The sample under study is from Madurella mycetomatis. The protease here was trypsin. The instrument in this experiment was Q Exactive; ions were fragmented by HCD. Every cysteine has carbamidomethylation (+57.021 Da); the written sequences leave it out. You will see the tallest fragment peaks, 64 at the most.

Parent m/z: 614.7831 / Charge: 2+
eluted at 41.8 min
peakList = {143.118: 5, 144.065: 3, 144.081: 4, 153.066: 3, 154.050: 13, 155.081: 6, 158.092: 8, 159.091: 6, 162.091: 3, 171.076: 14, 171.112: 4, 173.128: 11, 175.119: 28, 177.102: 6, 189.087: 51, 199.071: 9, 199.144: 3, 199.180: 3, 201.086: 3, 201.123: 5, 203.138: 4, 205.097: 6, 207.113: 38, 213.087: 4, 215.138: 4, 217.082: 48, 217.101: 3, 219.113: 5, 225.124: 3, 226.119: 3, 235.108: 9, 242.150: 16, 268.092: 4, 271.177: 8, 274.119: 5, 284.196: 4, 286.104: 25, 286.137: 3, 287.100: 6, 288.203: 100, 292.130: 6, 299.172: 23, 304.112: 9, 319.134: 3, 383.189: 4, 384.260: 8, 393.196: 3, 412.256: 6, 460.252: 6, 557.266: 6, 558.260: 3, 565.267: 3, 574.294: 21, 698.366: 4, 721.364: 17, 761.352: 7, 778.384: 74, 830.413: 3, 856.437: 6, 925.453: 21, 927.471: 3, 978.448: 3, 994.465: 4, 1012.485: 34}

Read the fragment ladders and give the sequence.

Charge 2+ and m/z 614.7831 put the neutral mass of the precursor at 1227.552 Da.

y ladder, starting at 19.018 for water plus a proton, read from the C-terminus:
y1 175.119: +156.101 = R
y2 288.203: +113.084 = L/I
y4 460.252: +172.049 = possibly D + G (order not shown)
y5 574.294: +114.042 = N
y6 721.364: +147.070 = F
y7 778.384: +57.020 = G
y8 925.453: +147.069 = F
y9 1012.485: +87.032 = S
Subtract the last y ion from the whole peptide (MH+): 216.07 = possibly D + T, or E + S (order not shown)

The b series is read from the N-terminus and starts from a proton (1.007):
b2 217.082: +216.075 = possibly D + T, or E + S (order not shown)
b3 304.112: +87.030 = S

What the steps support is [gap 216.075]SFGFN[gap 172.049]LR; they leave the rest open. I and L are not distinguished.

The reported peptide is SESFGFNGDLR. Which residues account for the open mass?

SE accounts for the 216.075 gap (calc. 216.075).
GD accounts for the 172.049 gap (calc. 172.048).
The whole peptide comes to 1227.552 Da, against 1227.552 measured.

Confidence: 99%
Fragment matches: 158.092 y1-NH3, 175.119 y1, 177.102 internal-FG-CO, 189.087 a2, 199.071 b2-H2O, 205.097 internal-FG, 207.113 internal-SF-CO, 217.082 b2, 235.108 internal-SF, 271.177 y2-NH3, 274.119 internal-SFG-H2O, 286.104 b3-H2O, 287.100 internal-NGD, 288.203 y2, 292.130 internal-SFG, 304.112 b3, 460.252 y4, 557.266 y5-NH3, 574.294 y5, 721.364 y6, 761.352 y7-NH3, 778.384 y7, 925.453 y8, 994.465 y9-H2O, 1012.485 y9